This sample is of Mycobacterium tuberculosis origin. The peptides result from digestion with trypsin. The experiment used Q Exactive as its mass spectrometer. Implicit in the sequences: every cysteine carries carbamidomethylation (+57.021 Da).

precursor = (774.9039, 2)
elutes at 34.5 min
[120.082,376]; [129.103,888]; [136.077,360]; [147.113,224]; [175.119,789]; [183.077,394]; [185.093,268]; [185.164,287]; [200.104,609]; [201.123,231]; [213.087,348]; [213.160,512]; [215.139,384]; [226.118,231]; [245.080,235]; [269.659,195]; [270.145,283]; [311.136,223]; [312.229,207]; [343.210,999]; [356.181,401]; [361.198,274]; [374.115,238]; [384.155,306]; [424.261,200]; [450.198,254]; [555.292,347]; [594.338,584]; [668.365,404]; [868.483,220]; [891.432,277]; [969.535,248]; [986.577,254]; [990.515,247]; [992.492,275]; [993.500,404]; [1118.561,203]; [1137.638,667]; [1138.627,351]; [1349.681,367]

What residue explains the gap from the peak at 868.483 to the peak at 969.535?
Gap of 101.052 observed, consistent with residue mass 101.048 for threonine (T).

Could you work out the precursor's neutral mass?
Using (m/z − 1.00728) × 2, the mass is 1547.793 Da.

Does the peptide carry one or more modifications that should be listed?
None to report.

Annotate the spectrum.
175.119 y1, 183.077 b2-17, 200.104 b2, 270.145 int PAT, 343.210 y3, 555.292 y5, 668.365 y6, 868.483 y8, 969.535 y9, 1137.638 y11, 1349.681 y13

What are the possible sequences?
  AQPDPATTVLPDPAR (confidence 99%)

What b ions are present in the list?
b2.